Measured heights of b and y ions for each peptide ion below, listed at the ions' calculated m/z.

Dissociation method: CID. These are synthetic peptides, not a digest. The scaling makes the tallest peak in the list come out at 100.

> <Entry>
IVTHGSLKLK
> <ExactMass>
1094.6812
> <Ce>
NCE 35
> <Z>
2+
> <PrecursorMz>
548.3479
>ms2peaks
213.160 -> 7.0 <b2>
260.197 -> 7.0 <y2>
314.207 -> 4.0 <b3>
388.292 -> 4.0 <y3>
391.748 -> 32.0 <y7++>
418.753 -> 2.0 <b8++>
442.272 -> 100.0 <y8++>
451.266 -> 8.0 <b4>
475.295 -> 10.0 <b9++>
491.806 -> 27.0 <y9++>
501.376 -> 3.0 <y4>
508.288 -> 6.0 <b5>
588.408 -> 6.0 <y5>
595.320 -> 3.0 <b6>
645.429 -> 35.0 <y6>
708.404 -> 7.0 <b7>
782.488 -> 18.0 <y7>
836.499 -> 11.0 <b8>
883.536 -> 28.0 <y8>
949.583 -> 12.0 <b9>
982.604 -> 1.0 <y9>

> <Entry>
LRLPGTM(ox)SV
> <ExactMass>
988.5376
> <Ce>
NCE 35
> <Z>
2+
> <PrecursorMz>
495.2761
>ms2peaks
205.118 -> 28.0 <y2>
270.192 -> 30.0 <b2>
352.154 -> 10.0 <y3>
383.277 -> 94.0 <b3>
393.221 -> 25.0 <b7++>
436.737 -> 100.0 <b8++>
453.201 -> 4.0 <y4>
480.329 -> 5.0 <b4>
510.223 -> 3.0 <y5>
537.351 -> 7.0 <b5>
607.276 -> 89.0 <y6>
638.398 -> 20.0 <b6>
720.360 -> 33.0 <y7>
785.434 -> 63.0 <b7>
872.466 -> 13.0 <b8>

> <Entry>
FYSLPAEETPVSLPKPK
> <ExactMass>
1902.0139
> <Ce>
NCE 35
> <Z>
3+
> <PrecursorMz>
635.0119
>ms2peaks
311.139 -> 17.0 <b2>
398.171 -> 5.0 <b3>
433.279 -> 4.0 <y8++>
469.313 -> 3.0 <y4>
483.803 -> 3.0 <y9++>
511.255 -> 3.0 <b4>
648.364 -> 2.0 <y12++>
669.429 -> 2.0 <y6>
696.890 -> 87.0 <y13++>
753.432 -> 13.0 <y14++>
796.948 -> 100.0 <y15++>
865.551 -> 3.0 <y8>
878.961 -> 9.0 <b16++>

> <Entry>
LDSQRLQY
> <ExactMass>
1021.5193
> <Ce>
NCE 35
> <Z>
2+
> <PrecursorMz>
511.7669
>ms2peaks
182.081 -> 19.0 <y1>
229.118 -> 20.7 <b2>
310.140 -> 8.6 <y2>
316.150 -> 3.4 <b3>
357.201 -> 3.4 <b6++>
397.711 -> 17.2 <y6++>
421.230 -> 100.0 <b7++>
423.224 -> 6.9 <y3>
444.209 -> 1.7 <b4>
455.225 -> 3.4 <y7++>
579.325 -> 10.3 <y4>
600.310 -> 12.1 <b5>
707.383 -> 5.2 <y5>
713.394 -> 25.9 <b6>
794.416 -> 37.9 <y6>
841.453 -> 39.6 <b7>
909.442 -> 5.2 <y7>

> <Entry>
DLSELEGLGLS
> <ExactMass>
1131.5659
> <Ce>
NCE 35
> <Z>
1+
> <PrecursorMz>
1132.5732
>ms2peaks
575.304 -> 2.0 <y6>
687.320 -> 4.0 <b6>
688.388 -> 3.0 <y7>
744.341 -> 6.0 <b7>
817.430 -> 2.0 <y8>
857.425 -> 38.0 <b8>
904.462 -> 2.0 <y9>
914.447 -> 32.0 <b9>
1017.546 -> 2.0 <y10>
1027.531 -> 100.0 <b10>

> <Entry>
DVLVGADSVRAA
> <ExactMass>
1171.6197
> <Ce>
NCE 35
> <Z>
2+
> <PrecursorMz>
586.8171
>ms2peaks
215.103 -> 11.3 <b2>
317.193 -> 17.5 <y3>
328.187 -> 36.1 <b3>
345.182 -> 11.3 <y7++>
416.262 -> 11.3 <y4>
423.227 -> 6.2 <y9++>
427.255 -> 41.2 <b4>
479.769 -> 40.2 <y10++>
484.277 -> 16.5 <b5>
503.294 -> 10.3 <y5>
506.775 -> 49.5 <b10++>
529.304 -> 8.2 <y11++>
542.293 -> 63.9 <b11++>
555.314 -> 23.7 <b6>
618.321 -> 18.6 <y6>
670.341 -> 9.3 <b7>
689.358 -> 14.4 <y7>
746.379 -> 100.0 <y8>
757.373 -> 8.2 <b8>
845.448 -> 32.0 <y9>
856.441 -> 12.4 <b9>
958.532 -> 6.2 <y10>
1012.542 -> 21.7 <b10>
1083.579 -> 1.0 <b11>

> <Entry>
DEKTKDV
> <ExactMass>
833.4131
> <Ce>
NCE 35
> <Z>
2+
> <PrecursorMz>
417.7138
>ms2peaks
233.113 -> 14.0 <y2>
245.077 -> 15.0 <b2>
295.679 -> 13.0 <y5++>
301.661 -> 10.0 <b5++>
359.174 -> 50.0 <b6++>
360.200 -> 100.0 <y6++>
361.208 -> 6.0 <y3>
373.172 -> 5.0 <b3>
462.256 -> 19.0 <y4>
474.219 -> 8.0 <b4>
590.351 -> 34.0 <y5>
602.314 -> 14.0 <b5>
717.341 -> 8.0 <b6>

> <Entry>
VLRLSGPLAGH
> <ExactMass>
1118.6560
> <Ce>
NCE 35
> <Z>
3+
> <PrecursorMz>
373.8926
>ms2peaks
142.571 -> 4.0 <y3++>
156.077 -> 10.0 <y1>
185.134 -> 22.0 <b3++>
199.113 -> 7.0 <y4++>
213.098 -> 19.0 <y2>
241.676 -> 3.0 <b4++>
247.640 -> 98.0 <y5++>
276.150 -> 29.0 <y6++>
284.135 -> 44.0 <y3>
285.192 -> 15.0 <b5++>
313.703 -> 11.0 <b6++>
319.666 -> 5.0 <y7++>
362.229 -> 35.0 <b7++>
397.219 -> 47.0 <y4>
418.771 -> 11.0 <b8++>
454.259 -> 100.0 <y9++>
482.345 -> 11.0 <b4>
494.272 -> 20.0 <y5>
510.801 -> 88.0 <y10++>
551.294 -> 15.0 <y6>
569.377 -> 17.0 <b5>
626.398 -> 47.0 <b6>
638.326 -> 1.0 <y7>
723.451 -> 2.0 <b7>

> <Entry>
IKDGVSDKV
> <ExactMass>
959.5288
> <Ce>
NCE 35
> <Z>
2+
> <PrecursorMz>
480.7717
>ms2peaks
242.186 -> 20.0 <b2>
246.181 -> 11.0 <y2>
357.213 -> 15.0 <b3>
358.185 -> 2.0 <b7++>
361.208 -> 3.0 <y3>
414.235 -> 2.0 <b4>
422.232 -> 23.0 <b8++>
424.230 -> 42.0 <y8++>
448.240 -> 17.0 <y4>
513.303 -> 10.0 <b5>
547.309 -> 3.0 <y5>
600.335 -> 3.0 <b6>
604.330 -> 25.0 <y6>
715.362 -> 22.0 <b7>
719.357 -> 100.0 <y7>
843.457 -> 7.0 <b8>
847.452 -> 6.0 <y8>

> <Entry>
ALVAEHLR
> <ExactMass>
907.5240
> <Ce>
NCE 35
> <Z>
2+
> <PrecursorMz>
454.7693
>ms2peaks
175.119 -> 5.0 <y1>
185.128 -> 25.0 <b2>
277.656 -> 2.0 <y4++>
284.197 -> 15.0 <b3>
288.203 -> 8.0 <y2>
313.174 -> 11.0 <y5++>
355.234 -> 4.0 <b4>
362.709 -> 100.0 <y6++>
419.251 -> 14.0 <y7++>
425.262 -> 19.0 <y3>
484.277 -> 2.0 <b5>
554.305 -> 31.0 <y4>
621.336 -> 5.0 <b6>
625.342 -> 78.0 <y5>
724.410 -> 49.0 <y6>
734.420 -> 5.0 <b7>